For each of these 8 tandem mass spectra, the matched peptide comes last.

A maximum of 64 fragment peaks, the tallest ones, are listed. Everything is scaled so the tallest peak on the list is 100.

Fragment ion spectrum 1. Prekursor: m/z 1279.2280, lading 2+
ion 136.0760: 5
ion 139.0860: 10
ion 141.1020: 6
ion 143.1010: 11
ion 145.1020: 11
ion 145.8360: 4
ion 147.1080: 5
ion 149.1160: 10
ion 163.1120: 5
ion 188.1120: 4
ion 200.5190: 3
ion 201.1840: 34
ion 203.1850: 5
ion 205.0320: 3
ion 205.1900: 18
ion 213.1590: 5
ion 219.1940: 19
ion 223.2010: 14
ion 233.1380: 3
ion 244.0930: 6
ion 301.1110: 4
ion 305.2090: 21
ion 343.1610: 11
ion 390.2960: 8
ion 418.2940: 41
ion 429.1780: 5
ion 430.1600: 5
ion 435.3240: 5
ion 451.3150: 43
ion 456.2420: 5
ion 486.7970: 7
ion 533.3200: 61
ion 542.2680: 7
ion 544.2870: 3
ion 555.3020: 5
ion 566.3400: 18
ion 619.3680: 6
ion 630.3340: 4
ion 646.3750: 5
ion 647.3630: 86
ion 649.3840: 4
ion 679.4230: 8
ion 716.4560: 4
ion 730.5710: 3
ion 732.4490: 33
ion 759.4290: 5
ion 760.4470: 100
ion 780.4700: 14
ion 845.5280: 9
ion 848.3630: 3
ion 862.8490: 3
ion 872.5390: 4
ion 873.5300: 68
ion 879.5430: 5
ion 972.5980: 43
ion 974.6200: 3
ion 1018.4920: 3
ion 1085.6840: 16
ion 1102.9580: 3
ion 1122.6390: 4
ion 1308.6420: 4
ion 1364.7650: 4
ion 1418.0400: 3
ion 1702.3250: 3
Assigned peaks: {"136.0760": "Y immonium", "213.1590": "int. IV", "244.0930": "int. NE", "301.1110": "int. DAN", "305.2090": "whole tag", "343.1610": "int. DNL", "390.2960": "a1", "418.2940": "b1", "451.3150": "y1", "456.2420": "int. DNLI", "533.3200": "b2", "566.3400": "y2", "619.3680": "a3", "630.3340": "b3-17", "647.3630": "b3", "679.4230": "y3", "732.4490": "a4", "760.4470": "b4", "780.4700": "y4", "873.5300": "b5", "879.5430": "y5", "972.5980": "b6", "1085.6840": "b7"}
Shortlist:
1) [+304.2054]-LDNLIVLYDANEVTLDK[+304.2054] selected as M+1 | high, 99%
Modified residues: an iTRAQ 8-plex tag on the N-terminus and an iTRAQ 8-plex tag on K17
Molecular formula: C101[13C]14H190N26[15N]2O36
Calculated monoisotopic mass: 2555.4308 Da
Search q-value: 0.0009
Protein's organism: Phaeodactylum tricornutum

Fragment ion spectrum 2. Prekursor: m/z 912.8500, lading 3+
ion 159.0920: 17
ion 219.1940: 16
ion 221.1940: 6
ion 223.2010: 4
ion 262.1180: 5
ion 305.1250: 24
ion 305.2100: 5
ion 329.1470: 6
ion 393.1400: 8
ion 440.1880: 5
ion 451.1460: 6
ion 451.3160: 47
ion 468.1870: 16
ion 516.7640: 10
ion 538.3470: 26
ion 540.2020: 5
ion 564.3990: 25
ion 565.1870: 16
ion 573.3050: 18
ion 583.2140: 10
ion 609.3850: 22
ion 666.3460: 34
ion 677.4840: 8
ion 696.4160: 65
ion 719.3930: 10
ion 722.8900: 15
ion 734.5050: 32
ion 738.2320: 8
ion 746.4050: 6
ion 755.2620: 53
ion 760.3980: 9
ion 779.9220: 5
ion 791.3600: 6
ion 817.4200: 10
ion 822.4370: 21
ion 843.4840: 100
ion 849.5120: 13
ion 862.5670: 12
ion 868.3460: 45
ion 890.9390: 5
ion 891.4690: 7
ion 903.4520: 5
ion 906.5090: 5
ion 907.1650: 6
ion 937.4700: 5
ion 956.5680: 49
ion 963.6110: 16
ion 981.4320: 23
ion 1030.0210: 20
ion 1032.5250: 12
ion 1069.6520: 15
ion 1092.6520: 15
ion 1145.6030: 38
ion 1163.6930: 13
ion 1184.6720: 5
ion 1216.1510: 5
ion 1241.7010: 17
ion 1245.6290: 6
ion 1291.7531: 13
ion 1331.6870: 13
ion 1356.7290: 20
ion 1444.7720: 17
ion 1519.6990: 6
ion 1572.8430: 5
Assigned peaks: {"159.0920": "W immonium", "305.2100": "whole tag", "329.1470": "int. QAE", "451.3160": "y1", "564.3990": "y2", "677.4840": "y3", "719.3930": "b4", "734.5050": "y4", "862.5670": "y5", "906.5090": "precursor-18(3+)", "963.6110": "y6", "1032.5250": "b7", "1092.6520": "y7", "1145.6030": "b8", "1163.6930": "y8", "1291.7531": "y9", "1331.6870": "b9", "1444.7720": "b10", "1572.8430": "b11"}
Shortlist:
1) [+304.2054]-QTANPTDIWIQAETQGLIK[+304.2054] selected as M+1 | high, 99%
Modified residues: an iTRAQ 8-plex tag on the N-terminus and an iTRAQ 8-plex tag on K19
Molecular formula: C108[13C]14H199N31[15N]2O37
Calculated monoisotopic mass: 2734.5115 Da
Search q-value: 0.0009
Protein's organism: Phaeodactylum tricornutum

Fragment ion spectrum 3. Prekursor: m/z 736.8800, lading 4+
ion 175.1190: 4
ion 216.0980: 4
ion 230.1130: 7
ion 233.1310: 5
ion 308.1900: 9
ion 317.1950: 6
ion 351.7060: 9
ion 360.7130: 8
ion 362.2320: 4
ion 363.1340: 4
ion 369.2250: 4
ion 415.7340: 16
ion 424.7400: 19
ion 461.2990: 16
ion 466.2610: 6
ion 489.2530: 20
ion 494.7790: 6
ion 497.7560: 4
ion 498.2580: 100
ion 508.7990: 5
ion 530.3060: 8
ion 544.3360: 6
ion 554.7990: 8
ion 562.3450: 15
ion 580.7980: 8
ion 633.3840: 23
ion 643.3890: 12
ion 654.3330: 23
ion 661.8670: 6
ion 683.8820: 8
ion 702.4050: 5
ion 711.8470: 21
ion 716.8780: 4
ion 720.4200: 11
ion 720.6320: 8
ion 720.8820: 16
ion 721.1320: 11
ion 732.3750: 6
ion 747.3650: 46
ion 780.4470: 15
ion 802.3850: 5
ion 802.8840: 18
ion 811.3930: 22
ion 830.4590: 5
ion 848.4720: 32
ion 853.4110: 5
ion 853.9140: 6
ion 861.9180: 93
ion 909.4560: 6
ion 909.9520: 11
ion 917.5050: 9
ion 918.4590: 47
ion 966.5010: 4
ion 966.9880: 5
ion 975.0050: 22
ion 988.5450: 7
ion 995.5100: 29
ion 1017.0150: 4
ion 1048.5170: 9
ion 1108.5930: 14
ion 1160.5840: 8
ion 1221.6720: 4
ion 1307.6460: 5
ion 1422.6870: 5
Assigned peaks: {"175.1190": "y1", "216.0980": "int. SQ", "230.1130": "int. TQ", "362.2320": "b1", "363.1340": "int. SQM[+15.9949]", "461.2990": "b2", "494.7790": "y8(2+)", "530.3060": "y4", "544.3360": "b3-18", "562.3450": "b3", "580.7980": "y10(2+)", "633.3840": "b4", "643.3890": "y5", "654.3330": "y11(2+)", "702.4050": "b5-18", "711.8470": "y12(2+)", "720.4200": "b5", "720.6320": "precursor-64(4+)", "720.8820": "precursor-64(4+) 13C", "721.1320": "precursor-64(4+) 13C2", "732.3750": "precursor-17(4+)", "747.3650": "y13(2+)", "780.4470": "y6", "802.3850": "y14-18(2+)", "802.8840": "y14-17(2+)", "811.3930": "y14(2+)", "830.4590": "b6-18", "848.4720": "b6", "853.4110": "y15-17(2+)", "853.9140": "y15-17(2+) 13C", "861.9180": "y15(2+)", "909.4560": "y16-18(2+)", "909.9520": "y16-17(2+)", "917.5050": "y7", "918.4590": "y16(2+)", "966.5010": "y17-17(2+)", "975.0050": "y17(2+)", "988.5450": "y8", "995.5100": "b7", "1048.5170": "y18(2+)", "1108.5930": "b8", "1160.5840": "y10", "1221.6720": "b9", "1307.6460": "y11", "1422.6870": "y12"}
Shortlist:
1) [+304.2054]-GVTASQM[+15.9949]LLTQADFGDAHHLQNLR selected as M+1 | high, 99%
Modified residues: an iTRAQ 8-plex tag on the N-terminus and oxidation on M7
Molecular formula: C119[13C]7H203N38[15N]O40S
Calculated monoisotopic mass: 2942.4975 Da
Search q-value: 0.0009
Protein's organism: Phaeodactylum tricornutum

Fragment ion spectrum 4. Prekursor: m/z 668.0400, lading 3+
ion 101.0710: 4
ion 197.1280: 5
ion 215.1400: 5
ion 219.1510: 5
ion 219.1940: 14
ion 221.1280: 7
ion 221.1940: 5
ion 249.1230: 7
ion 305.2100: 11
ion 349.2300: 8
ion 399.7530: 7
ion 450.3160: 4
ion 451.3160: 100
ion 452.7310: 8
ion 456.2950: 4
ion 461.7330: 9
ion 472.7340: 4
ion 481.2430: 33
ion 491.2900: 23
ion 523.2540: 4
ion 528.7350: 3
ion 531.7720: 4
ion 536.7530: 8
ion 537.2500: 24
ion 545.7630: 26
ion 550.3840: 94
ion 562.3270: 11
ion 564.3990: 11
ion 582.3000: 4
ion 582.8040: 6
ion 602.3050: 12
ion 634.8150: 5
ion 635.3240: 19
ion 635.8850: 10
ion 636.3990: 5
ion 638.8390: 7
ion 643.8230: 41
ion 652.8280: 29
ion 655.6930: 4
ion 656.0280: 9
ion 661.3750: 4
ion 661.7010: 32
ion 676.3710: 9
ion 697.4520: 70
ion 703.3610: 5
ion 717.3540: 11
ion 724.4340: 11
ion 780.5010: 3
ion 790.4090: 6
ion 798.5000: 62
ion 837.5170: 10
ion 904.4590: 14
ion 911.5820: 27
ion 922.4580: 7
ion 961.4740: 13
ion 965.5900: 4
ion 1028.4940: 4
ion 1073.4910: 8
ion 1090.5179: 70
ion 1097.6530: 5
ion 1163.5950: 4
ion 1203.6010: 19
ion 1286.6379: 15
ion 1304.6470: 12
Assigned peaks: {"197.1280": "int. LT-18", "215.1400": "int. LT", "221.1280": "int. TF-28", "249.1230": "int. TF", "305.2100": "whole tag", "349.2300": "y3(2+)", "399.7530": "y4(2+)", "451.3160": "y1", "456.2950": "y5(2+)", "491.2900": "b1", "550.3840": "y2", "562.3270": "b2", "661.7010": "precursor-18(3+)", "676.3710": "b3", "697.4520": "y3", "790.4090": "b4", "798.5000": "y4", "904.4590": "b5", "911.5820": "y5", "961.4740": "b6", "1073.4910": "b7-17", "1090.5179": "b7", "1097.6530": "y7", "1203.6010": "b8", "1286.6379": "b9-18", "1304.6470": "b9"}
Shortlist:
1) [+304.2054]-WANNNGELTFVK[+304.2054] selected as M+1 | high, 99%
Modified residues: an iTRAQ 8-plex tag on the N-terminus and an iTRAQ 8-plex tag on K12
Molecular formula: C77[13C]14H141N23[15N]2O25
Calculated monoisotopic mass: 2000.0941 Da
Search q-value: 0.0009
Protein's organism: Phaeodactylum tricornutum

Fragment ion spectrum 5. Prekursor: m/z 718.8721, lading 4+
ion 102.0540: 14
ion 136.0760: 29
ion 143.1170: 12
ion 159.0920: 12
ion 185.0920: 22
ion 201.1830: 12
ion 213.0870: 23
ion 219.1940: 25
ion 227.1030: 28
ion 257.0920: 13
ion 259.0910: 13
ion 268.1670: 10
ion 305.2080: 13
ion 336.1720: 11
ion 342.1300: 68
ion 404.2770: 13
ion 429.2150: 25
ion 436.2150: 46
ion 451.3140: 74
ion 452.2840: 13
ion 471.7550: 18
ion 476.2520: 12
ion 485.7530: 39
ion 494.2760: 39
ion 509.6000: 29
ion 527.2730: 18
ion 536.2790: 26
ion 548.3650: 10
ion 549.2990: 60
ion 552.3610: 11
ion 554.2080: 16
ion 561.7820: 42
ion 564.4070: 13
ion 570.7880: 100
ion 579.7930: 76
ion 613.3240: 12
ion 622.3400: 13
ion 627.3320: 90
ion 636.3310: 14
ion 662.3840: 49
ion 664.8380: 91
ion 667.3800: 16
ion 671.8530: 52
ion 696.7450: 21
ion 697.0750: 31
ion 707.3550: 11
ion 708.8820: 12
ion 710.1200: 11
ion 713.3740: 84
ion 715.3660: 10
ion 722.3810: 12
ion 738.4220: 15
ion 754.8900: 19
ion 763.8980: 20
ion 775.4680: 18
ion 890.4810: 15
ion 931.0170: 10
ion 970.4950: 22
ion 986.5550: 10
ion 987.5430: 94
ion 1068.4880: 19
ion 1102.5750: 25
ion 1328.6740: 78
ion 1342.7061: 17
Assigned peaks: {"102.0540": "E immonium", "159.0920": "W immonium", "185.0920": "int. DP-28", "213.0870": "int. DP", "227.1030": "int. PE", "336.1720": "b4(2+)", "342.1300": "int. PED", "429.2150": "b5(2+)", "436.2150": "y4", "485.7530": "b6(2+)", "494.2760": "y9(2+)", "527.2730": "b7-18(2+)", "536.2790": "b7(2+)", "549.2990": "y5", "554.2080": "int. PEDPN[+0.9840]", "570.7880": "b8-18(2+)", "579.7930": "b8(2+)", "627.3320": "b9-18(2+)", "636.3310": "b9(2+)", "662.3840": "y6", "664.8380": "y12(2+)", "671.8530": "b10(2+)", "713.3740": "b11-18(2+)", "715.3660": "y13(2+)", "722.3810": "b11(2+)", "763.8980": "b12-18(2+)", "775.4680": "y7", "890.4810": "y8", "970.4950": "b6", "987.5430": "y9", "1102.5750": "y10", "1328.6740": "y12", "1342.7061": "b10"}
Shortlist:
1) [+304.2054]-GHGDWITSLATTPEDPN[+0.9840]LLLSSSR | high, 98%
Modified residues: an iTRAQ 8-plex tag on the N-terminus and deamidation on N17
Molecular formula: C118[13C]7H198N33[15N]O43
Calculated monoisotopic mass: 2871.4557 Da
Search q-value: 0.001
Protein's organism: Phaeodactylum tricornutum

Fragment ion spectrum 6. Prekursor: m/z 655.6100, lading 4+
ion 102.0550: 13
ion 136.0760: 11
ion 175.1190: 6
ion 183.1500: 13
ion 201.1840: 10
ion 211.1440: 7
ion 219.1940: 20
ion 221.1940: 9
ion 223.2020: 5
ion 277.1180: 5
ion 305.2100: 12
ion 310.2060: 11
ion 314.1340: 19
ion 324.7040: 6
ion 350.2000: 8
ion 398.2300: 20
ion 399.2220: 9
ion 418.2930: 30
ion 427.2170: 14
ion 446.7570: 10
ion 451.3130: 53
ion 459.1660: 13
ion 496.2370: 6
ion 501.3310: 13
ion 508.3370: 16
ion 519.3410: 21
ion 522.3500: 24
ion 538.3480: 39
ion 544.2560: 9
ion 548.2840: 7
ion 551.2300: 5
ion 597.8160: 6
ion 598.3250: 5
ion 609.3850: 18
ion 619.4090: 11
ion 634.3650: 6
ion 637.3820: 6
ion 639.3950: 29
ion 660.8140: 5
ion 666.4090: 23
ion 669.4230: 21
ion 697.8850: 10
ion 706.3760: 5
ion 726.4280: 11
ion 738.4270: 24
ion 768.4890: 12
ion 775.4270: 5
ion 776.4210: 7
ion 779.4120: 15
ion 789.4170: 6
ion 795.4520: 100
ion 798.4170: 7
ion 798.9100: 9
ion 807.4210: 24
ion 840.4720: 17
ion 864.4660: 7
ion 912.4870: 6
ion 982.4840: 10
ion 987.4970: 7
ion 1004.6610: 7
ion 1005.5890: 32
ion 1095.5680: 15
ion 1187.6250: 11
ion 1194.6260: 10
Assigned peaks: {"102.0550": "E immonium", "183.1500": "int. PL-28", "211.1440": "int. PL", "277.1180": "int. FE", "305.2100": "whole tag", "314.1340": "int. PTD", "418.2930": "b1", "427.2170": "int. LPTD", "451.3130": "y1", "501.3310": "b2-18", "519.3410": "b2", "538.3480": "y2", "639.3950": "y3", "666.4090": "b3", "726.4280": "y4", "795.4520": "b4", "798.4170": "y12-18(2+)", "798.9100": "y12-17(2+)", "807.4210": "y12(2+)", "840.4720": "y5", "912.4870": "y14(2+)", "987.4970": "y6", "1005.5890": "b6", "1187.6250": "y8"}
Shortlist:
1) [+304.2054]-LTFEPLPTDISIM[+15.9949]NSTSK[+304.2054] selected as M+1 | high, 98%
Modified residues: an iTRAQ 8-plex tag on the N-terminus, oxidation on M13 and an iTRAQ 8-plex tag on K18
Molecular formula: C102[13C]14H192N26[15N]2O37S
Calculated monoisotopic mass: 2617.4134 Da
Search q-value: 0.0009
Protein's organism: Phaeodactylum tricornutum

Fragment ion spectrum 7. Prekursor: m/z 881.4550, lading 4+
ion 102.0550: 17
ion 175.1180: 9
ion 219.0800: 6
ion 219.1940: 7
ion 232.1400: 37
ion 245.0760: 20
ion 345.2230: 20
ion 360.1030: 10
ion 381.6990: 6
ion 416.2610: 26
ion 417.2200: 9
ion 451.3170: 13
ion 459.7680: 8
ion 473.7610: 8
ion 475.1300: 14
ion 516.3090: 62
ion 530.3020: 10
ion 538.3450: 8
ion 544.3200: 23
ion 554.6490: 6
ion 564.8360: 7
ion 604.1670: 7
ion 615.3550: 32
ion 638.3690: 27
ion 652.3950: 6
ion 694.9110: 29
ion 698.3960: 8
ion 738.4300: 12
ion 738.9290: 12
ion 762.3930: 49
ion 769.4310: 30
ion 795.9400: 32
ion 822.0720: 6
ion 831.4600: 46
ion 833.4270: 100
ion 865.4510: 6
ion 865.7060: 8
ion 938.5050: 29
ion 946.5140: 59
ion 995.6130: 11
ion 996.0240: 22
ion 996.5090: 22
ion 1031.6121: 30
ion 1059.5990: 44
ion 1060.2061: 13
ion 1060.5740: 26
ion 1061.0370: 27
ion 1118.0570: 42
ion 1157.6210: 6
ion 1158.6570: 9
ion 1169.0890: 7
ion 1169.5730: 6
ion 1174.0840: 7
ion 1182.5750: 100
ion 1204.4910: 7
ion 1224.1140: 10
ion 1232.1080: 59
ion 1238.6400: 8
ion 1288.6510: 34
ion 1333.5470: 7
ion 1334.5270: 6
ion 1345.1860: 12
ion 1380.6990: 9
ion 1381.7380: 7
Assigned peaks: {"102.0550": "E immonium", "175.1180": "y1", "219.0800": "int. AM[+15.9949]", "232.1400": "y2", "245.0760": "int. DE", "345.2230": "y3", "360.1030": "int. DDE", "381.6990": "y7(2+)", "416.2610": "y4", "417.2200": "y8(2+)", "459.7680": "b5(2+)", "473.7610": "y9(2+)", "475.1300": "int. DDED", "516.3090": "b6(2+)", "530.3020": "y10(2+)", "544.3200": "y5", "564.8360": "b7(2+)", "615.3550": "y6", "638.3690": "b8(2+)", "694.9110": "b9(2+)", "698.3960": "y7-64", "738.4300": "b10(2+)", "738.9290": "b10(2+) 13C", "762.3930": "y7", "769.4310": "y8-64", "795.9400": "b11(2+)", "831.4600": "b12(2+)", "833.4270": "y8", "938.5050": "b14(2+)", "946.5140": "y9", "996.0240": "b15(2+)", "1031.6121": "b6", "1059.5990": "y10", "1118.0570": "b17(2+)", "1158.6570": "y11", "1182.5750": "b18(2+)", "1232.1080": "b19(2+)", "1288.6510": "b20(2+)", "1345.1860": "b21(2+)", "1380.6990": "b22(2+)"}
Shortlist:
1) [+304.2054]-TRNELLPFLSDAVDDEDEVLLAM[+15.9949]AQALGR selected as M+1 | high, 99%
Modified residues: an iTRAQ 8-plex tag on the N-terminus and oxidation on M23
Molecular formula: C145[13C]7H249N40[15N]O52S
Calculated monoisotopic mass: 3520.8026 Da
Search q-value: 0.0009
Protein's organism: Phaeodactylum tricornutum

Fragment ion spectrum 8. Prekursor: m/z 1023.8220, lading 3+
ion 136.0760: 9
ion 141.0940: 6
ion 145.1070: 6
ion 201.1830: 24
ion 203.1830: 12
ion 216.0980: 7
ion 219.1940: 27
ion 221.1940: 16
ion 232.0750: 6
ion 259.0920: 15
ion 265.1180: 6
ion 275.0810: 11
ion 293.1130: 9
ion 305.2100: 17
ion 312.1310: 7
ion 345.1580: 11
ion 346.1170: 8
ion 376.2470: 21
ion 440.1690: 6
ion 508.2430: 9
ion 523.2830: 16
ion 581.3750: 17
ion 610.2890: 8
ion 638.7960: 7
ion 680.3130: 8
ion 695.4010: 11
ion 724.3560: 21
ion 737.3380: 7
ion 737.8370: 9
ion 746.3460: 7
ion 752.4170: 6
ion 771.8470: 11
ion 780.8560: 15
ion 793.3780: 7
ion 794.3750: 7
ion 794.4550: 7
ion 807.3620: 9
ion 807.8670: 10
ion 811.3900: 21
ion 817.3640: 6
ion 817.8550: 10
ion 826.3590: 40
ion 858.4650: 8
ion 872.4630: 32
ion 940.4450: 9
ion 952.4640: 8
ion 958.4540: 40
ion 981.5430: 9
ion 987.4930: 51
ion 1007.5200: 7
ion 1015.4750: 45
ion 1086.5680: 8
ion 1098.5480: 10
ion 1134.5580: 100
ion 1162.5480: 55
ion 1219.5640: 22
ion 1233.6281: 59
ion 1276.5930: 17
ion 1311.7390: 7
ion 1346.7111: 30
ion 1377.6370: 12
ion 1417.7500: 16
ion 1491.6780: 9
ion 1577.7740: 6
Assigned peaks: {"136.0760": "Y immonium", "216.0980": "int. TN", "232.0750": "int. C[+57.0215]A", "259.0920": "y2-18", "265.1180": "int. YE-28", "275.0810": "int. NC[+57.0215]", "293.1130": "int. YE", "305.2100": "whole tag", "345.1580": "int. C[+57.0215]AL", "346.1170": "int. NC[+57.0215]A", "376.2470": "b1", "440.1690": "y3", "523.2830": "b2", "695.4010": "int. FDK[+304.2054]", "724.3560": "b4", "793.3780": "b5-18", "794.3750": "b5-18 13C", "811.3900": "b5", "858.4650": "int. FDK[+304.2054]Y", "872.4630": "y4", "940.4450": "b6-18", "958.4540": "b6", "987.4930": "y5", "1015.4750": "b7", "1098.5480": "b8-64", "1134.5580": "y6", "1162.5480": "b8", "1219.5640": "b9", "1233.6281": "y7", "1276.5930": "b10", "1346.7111": "y8", "1377.6370": "b11", "1417.7500": "y9", "1491.6780": "b12", "1577.7740": "y10"}
Shortlist:
1) [+304.2054]-AM[+15.9949]SNSFGFGGTNC[+57.0215]ALVFDK[+304.2054]YEE selected as M+1 | high, 99%
Modified residues: an iTRAQ 8-plex tag on the N-terminus, oxidation on M2, carbamidomethylation on C13 and an iTRAQ 8-plex tag on K19
Molecular formula: C121[13C]14H202N32[15N]2O43S2
Calculated monoisotopic mass: 3067.4517 Da
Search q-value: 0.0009
Protein's organism: Phaeodactylum tricornutum

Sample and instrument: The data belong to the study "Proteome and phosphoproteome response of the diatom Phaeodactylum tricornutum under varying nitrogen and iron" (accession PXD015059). The sample was sourced from Phaeodactylum tricornutum. Cleaved with trypsin. Data acquired on LTQ Orbitrap Velos.